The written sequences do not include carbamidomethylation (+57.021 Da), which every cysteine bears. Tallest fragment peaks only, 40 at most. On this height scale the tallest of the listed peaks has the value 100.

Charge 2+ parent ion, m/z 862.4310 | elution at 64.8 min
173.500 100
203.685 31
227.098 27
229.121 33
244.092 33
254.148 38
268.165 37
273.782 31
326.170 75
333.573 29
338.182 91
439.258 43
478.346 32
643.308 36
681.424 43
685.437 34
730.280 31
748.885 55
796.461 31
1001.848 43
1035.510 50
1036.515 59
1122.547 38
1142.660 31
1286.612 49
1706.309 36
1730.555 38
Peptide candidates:
#1 (+27.99)-SLPIYSPEKVEDYR - 35%
#2 none of these - 65%
Neutral mass: 1722.847 Da
Fragment matches:
173.500 100 n/a
203.685 31 n/a
227.098 27 n/a
229.121 33 b2+
244.092 33 n/a
254.148 38 n/a
268.165 37 n/a
273.782 31 n/a
326.170 75 b3+
333.573 29 n/a
338.182 91 y2+
439.258 43 b4+
478.346 32 n/a
643.308 36 y10++
681.424 43 n/a
685.437 34 n/a
730.280 31 n/a
748.885 55 n/a
796.461 31 n/a
1001.848 43 n/a
1035.510 50 y8+
1036.515 59 y8+ isotope
1122.547 38 y9+
1142.660 31 n/a
1286.612 49 n/a
1706.309 36 n/a
1730.555 38 n/a

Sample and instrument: Origin (species): Mus musculus. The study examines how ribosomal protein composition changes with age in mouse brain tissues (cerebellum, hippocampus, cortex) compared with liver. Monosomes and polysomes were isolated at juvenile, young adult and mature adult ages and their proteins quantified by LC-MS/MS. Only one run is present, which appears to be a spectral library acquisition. The peptides come from proteins digested with trypsin. Which instrument? Orbitrap Fusion.